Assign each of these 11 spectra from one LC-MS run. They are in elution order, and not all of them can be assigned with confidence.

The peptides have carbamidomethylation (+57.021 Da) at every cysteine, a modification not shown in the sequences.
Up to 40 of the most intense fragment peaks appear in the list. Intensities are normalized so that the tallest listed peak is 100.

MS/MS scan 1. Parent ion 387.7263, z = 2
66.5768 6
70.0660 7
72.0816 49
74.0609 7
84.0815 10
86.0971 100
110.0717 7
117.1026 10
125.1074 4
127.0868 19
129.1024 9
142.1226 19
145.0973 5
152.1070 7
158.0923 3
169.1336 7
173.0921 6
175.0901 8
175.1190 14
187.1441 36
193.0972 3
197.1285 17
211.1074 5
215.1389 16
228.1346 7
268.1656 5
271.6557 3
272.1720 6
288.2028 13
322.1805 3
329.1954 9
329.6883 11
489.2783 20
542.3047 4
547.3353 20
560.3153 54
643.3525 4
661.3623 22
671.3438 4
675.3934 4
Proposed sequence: LTATGGVR
Confidence: 85%
Could also be: something unlisted (prob. 15%)
Order taken from the database: T4-V7
Fragment matches: 86.0971 = imm. L/I, 560.3153 = y6, 72.0816 = imm. V, 187.1441 = a2, 661.3623 = y7, 489.2783 = y5, 197.1285 = b2-18, 215.1389 = b2, 175.1190 = y1, 74.0609 = imm. T, 173.0921 = int(TA), 145.0973 = int(TA-28), 268.1656 = b3-18, 542.3047 = y6-18, 643.3525 = y7-18, 271.6557 = y6-18^2, 322.1805 = y7-18^2, 158.0923 = y1-17

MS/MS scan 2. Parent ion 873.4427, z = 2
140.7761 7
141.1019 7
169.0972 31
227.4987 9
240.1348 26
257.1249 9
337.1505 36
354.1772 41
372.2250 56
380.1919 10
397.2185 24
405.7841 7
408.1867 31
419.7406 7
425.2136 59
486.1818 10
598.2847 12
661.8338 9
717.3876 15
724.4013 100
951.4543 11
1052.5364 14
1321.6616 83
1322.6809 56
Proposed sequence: PAANAPTAGAEAPPSAPQK
Confidence: 90%
Could also be: none in contention
Order taken from the database: P1-A2, P6-A8, G9-E11, P13-A16, P17-K19
Fragment matches: 724.4013 = y7, 1321.6616 = y14, 425.2136 = b5, 372.2250 = y3, 354.1772 = b4, 337.1505 = b4-17, 169.0972 = b2, 408.1867 = b5-17, 240.1348 = b3, 397.2185 = a5, 1052.5364 = y11, 951.4543 = b11, 257.1249 = int(AAN), 141.1019 = a2

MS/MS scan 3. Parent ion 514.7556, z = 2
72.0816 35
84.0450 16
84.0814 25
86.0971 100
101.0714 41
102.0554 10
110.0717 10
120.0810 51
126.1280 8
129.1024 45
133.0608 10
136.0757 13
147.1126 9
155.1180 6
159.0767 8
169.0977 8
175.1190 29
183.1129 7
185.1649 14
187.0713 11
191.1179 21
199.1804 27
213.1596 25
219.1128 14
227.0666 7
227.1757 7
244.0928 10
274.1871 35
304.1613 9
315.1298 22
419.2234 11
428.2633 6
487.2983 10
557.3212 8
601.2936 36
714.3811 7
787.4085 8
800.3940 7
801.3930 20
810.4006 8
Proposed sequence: ADQLPDDVR
Confidence: 75%
Could also be: something unlisted (prob. 25%)
Fragment matches: 86.0971 = imm. L/I, 101.0714 = imm. Q, 601.2936 = y5, 72.0816 = imm. V, 274.1871 = y2, 175.1190 = y1, 315.1298 = b3, 84.0450 = imm. Q-17, 187.0713 = b2, 159.0767 = a2, 714.3811 = y6

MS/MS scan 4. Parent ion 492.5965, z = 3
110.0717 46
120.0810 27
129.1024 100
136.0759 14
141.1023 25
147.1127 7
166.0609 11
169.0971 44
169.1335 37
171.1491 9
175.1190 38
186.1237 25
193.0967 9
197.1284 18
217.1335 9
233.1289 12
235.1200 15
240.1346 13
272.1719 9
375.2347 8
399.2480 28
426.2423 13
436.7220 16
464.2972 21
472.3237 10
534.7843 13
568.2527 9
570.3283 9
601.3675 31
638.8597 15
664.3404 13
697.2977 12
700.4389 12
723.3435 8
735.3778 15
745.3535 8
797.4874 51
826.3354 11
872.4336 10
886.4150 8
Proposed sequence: PAAPAPVHAAAPSYR
Confidence: 90%
Could also be: none in contention
Order taken from the database: P1-A2, P4-A5, P6-V7, A10-Y14
Fragment matches: 110.0717 = imm. H, 169.0971 = b2, 175.1190 = y1, 141.1023 = a2, 436.7220 = y8^2, 735.3778 = y7, 136.0759 = imm. Y, 664.3404 = y6, 240.1346 = b3, 534.7843 = y10^2, 872.4336 = y8

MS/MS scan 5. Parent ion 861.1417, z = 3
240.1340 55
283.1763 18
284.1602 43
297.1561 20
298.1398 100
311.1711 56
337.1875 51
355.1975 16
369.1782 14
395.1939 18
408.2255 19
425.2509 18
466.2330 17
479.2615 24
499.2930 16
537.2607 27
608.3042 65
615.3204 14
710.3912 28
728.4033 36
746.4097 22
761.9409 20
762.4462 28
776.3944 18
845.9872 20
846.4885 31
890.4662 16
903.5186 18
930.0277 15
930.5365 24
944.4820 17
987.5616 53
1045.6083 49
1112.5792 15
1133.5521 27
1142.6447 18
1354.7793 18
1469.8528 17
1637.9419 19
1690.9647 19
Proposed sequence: PAEPAAAPAPAPAPAQKPAPKPTVAPAP
Confidence: 90%
Could also be: none in contention
Order taken from the database: P1-E3, P8-A9, P10-A11, P12-A13, P14-K17, P18-V24, P26-P28
Fragment matches: 298.1398 = b3, 608.3042 = b7, 311.1711 = int(PAAA), 240.1340 = int(PAA), 987.5616 = y21^2, 337.1875 = y4-18, 1045.6083 = y11, 284.1602 = y3, 846.4885 = y18-17^2, 762.4462 = y8-18, 537.2607 = b6, 479.2615 = int(PAAAPA), 930.5365 = y10-18, 845.9872 = y18-18^2, 761.9409 = y16-18^2, 297.1561 = int(PAQ), 408.2255 = int(PAAAP), 1637.9419 = y17, 1690.9647 = y18-18, 1354.7793 = y14-18, 425.2509 = int(PAQK), 903.5186 = y19^2, 395.1939 = b4, 776.3944 = b9, 1142.6447 = y25^2, 1469.8528 = y15, 466.2330 = b5, 944.4820 = b11, 355.1975 = y4, 1112.5792 = b13, 930.0277 = y20-18^2, 369.1782 = int(AEPA)

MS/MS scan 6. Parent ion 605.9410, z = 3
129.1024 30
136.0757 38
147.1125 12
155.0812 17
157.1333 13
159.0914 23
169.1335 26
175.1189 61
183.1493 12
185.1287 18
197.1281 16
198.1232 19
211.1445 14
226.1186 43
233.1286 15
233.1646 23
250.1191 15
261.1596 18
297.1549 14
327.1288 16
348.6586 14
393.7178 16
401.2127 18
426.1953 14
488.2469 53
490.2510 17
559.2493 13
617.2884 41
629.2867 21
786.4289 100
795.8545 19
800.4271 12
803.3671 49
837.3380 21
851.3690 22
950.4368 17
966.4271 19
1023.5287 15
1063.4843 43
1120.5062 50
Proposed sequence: PQAFDHGPYWESPER
Confidence: 90%
Could also be: none in contention
Order taken from the database: P1-Q2, F4-D5, P13-E14
Fragment matches: 175.1189 = y1, 488.2469 = y4, 1120.5062 = y9, 803.3671 = y6, 226.1186 = b2, 1063.4843 = y8, 617.2884 = y5, 136.0757 = imm. Y, 159.0914 = imm. W, 851.3690 = y14-17^2, 629.2867 = y10^2, 198.1232 = a2, 795.8545 = y13^2, 966.4271 = y7, 401.2127 = y3, 155.0812 = int(GP), 297.1549 = b3, 348.6586 = b6^2, 559.2493 = b5

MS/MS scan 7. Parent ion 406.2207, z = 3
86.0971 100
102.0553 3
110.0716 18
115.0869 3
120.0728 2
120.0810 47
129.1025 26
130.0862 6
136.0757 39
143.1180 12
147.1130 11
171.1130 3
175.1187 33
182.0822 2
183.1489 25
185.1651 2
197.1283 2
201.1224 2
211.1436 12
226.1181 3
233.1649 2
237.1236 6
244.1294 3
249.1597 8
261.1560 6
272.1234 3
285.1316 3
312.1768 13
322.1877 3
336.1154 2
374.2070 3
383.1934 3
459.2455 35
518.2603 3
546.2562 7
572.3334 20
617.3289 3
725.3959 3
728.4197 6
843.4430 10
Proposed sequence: PLYDGVIFHR
Confidence: 90%
Could also be: none in contention
Order taken from the database: P1-L2
Fragment matches: 86.0971 = imm. L/I, 120.0810 = imm. F, 136.0757 = imm. Y, 459.2455 = y3, 175.1187 = y1, 183.1489 = a2, 572.3334 = y4, 110.0716 = imm. H, 312.1768 = y2, 211.1436 = b2, 843.4430 = y7, 546.2562 = b5, 728.4197 = y6, 518.2603 = a5, 374.2070 = b3, 272.1234 = int(DGV), 285.1316 = int(FH)

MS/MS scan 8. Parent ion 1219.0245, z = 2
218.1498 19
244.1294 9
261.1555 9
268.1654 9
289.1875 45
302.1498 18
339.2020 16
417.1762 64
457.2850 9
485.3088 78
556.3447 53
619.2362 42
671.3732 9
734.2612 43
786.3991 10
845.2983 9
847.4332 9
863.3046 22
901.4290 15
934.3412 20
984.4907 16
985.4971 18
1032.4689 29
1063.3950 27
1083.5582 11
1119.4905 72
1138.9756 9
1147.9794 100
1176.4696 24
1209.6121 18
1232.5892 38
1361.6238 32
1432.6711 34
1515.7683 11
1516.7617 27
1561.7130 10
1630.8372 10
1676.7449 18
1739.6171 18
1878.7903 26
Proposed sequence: no peptide assigned

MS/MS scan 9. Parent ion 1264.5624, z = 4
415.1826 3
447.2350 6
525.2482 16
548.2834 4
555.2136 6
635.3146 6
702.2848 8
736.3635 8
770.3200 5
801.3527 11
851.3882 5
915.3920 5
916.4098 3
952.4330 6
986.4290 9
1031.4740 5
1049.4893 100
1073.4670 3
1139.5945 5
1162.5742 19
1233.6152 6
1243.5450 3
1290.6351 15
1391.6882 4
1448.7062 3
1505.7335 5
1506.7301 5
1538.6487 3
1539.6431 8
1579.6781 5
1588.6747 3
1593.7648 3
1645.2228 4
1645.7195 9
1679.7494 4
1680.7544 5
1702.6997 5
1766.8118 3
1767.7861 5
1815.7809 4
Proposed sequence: none found

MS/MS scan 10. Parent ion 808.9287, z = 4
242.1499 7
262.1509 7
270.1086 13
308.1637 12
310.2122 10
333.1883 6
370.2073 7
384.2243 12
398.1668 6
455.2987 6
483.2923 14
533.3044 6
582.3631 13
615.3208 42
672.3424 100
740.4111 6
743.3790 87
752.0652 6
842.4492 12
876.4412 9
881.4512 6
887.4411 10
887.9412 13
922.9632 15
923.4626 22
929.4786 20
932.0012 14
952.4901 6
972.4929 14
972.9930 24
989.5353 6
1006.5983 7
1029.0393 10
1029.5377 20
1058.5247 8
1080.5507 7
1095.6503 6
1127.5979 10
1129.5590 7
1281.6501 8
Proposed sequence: LAAQVVLDTLAPHIESGFIQAESVAGPGQASR
Confidence: 90%
Could also be: none in contention
Order taken from the database: L1-Q4, L7-A11, P12-F18, I19-Q20, P27-Q29, S31-R32
Fragment matches: 672.3424 = y7, 743.3790 = y8, 615.3208 = y6, 929.4786 = y10, 483.2923 = b5, 932.0012 = b18^2, 582.3631 = b6, 384.2243 = b4, 842.4492 = y9, 308.1637 = y6^2, 1058.5247 = y11, 1129.5590 = y12, 242.1499 = int(IQ), 262.1509 = y2, 1006.5983 = b10-18, 370.2073 = int(AAQV), 1095.6503 = b11, 455.2987 = a5, 333.1883 = y3

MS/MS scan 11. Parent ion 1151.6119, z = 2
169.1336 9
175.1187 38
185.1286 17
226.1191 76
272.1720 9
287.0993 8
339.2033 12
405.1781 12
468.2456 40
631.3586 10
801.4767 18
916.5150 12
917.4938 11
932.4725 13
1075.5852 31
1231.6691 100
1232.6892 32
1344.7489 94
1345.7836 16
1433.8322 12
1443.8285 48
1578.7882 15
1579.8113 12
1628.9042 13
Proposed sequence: LSTADWNAVIGVNLTGATLMVR
Confidence: 90%
Could also be: none in contention
Order taken from the database: L1-W6, N7-A8, G11-V12, N13-V21
Fragment matches: 1231.6691 = y12, 1344.7489 = y13, 1443.8285 = y14, 175.1187 = y1, 1075.5852 = y10, 1628.9042 = y16

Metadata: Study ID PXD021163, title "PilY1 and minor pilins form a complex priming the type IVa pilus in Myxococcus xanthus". organism=Myxococcus xanthus DK 1622. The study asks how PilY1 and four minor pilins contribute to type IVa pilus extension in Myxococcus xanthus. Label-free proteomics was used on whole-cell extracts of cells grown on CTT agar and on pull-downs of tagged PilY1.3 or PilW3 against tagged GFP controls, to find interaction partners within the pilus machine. Cells lysed in 2% SLS at 95 °C, reduced (TCEP), alkylated (iodoacetamide), acetone precipitated, trypsin digested, C18 desalted; nanoLC C18 120 min gradient on Q Exactive Plus, data-dependent MS/MS, label-free quantification (iBAQ). Experimental condition: strain: DK1622 derivative. Cleavage enzyme: trypsin.